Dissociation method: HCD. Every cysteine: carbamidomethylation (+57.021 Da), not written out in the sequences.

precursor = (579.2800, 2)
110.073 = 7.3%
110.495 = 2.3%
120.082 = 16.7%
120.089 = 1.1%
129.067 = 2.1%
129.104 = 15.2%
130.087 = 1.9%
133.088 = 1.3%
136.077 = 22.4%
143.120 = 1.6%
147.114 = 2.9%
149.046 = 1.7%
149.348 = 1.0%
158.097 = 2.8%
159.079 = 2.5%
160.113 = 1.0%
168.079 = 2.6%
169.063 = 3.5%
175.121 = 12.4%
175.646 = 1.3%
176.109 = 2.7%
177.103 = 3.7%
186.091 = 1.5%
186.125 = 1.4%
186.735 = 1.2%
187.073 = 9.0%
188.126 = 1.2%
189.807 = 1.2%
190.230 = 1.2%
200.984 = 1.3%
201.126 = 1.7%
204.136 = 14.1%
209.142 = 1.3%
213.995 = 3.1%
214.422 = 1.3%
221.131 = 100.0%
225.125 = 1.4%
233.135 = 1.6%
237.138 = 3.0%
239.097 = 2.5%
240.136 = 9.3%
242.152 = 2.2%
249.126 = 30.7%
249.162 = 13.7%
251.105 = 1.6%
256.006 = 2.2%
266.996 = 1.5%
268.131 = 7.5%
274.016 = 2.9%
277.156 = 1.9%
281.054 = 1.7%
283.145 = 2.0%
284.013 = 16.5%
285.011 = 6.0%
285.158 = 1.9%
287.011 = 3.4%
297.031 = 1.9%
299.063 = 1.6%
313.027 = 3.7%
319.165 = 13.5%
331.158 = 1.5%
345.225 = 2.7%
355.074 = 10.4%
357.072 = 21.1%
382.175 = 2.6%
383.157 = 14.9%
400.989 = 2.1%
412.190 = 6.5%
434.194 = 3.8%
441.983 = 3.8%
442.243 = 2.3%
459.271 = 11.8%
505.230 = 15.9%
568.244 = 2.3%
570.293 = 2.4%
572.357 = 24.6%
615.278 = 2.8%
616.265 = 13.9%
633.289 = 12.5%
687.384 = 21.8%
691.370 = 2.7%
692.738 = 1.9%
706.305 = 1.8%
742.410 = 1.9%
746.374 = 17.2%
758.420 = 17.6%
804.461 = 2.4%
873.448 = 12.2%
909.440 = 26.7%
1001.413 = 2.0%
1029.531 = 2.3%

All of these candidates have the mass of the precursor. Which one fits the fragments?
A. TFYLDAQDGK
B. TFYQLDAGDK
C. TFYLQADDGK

Candidate C.

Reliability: almost certain
Interpreted peaks: 147.11 = y1, 204.14 = y2, 319.17 = y3, 434.19 = y4, 505.23 = y5, 633.29 = y6, 746.37 = y7, 909.44 = y8, 249.13 = b2, 412.19 = b3, 129.10 = y1-H2O, 130.09 = y1-NH3, 186.13 = y2-H2O, 615.28 = y6-H2O, 616.27 = y6-NH3, 221.13 = a2, 159.08 = internal AD-CO, 187.07 = internal AD, 242.15 = internal LQ, 249.16 = internal YL-CO, 277.16 = internal YL, 120.08 = imm(F), 136.08 = imm(Y)